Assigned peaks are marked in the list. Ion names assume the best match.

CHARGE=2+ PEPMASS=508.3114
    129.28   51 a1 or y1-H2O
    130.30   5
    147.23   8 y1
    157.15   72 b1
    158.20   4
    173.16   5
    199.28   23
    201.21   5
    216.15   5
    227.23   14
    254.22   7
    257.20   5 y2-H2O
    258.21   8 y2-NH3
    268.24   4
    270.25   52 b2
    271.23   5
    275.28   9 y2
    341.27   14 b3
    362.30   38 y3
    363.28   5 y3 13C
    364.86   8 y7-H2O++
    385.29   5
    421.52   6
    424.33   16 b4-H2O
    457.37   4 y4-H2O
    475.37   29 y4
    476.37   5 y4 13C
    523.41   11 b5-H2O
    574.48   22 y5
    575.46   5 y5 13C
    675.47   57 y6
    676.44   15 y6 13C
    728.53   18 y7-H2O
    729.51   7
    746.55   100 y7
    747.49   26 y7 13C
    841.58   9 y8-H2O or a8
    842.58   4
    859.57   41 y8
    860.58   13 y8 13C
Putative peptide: [+43.0058]-LLATVLSQK [fairly high]
PTMs: carbamylation on the N-terminus | Chemical formula: C45H82N12O14 | Theoretical neutral mass: 1014.6073 Da | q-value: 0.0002 | From protein: Caskin-1 (Caskin1, Q6P9K8) | Organism: Mus musculus | Residues the ladder does not order: none

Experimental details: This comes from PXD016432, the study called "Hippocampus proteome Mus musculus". Source species: Mus musculus. Digestion protease: trypsin. The peptide ions were fragmented by HCD; the mass spectrometer was Orbitrap Fusion ETD. Expect fragment mass errors of up to 0.5 m/z.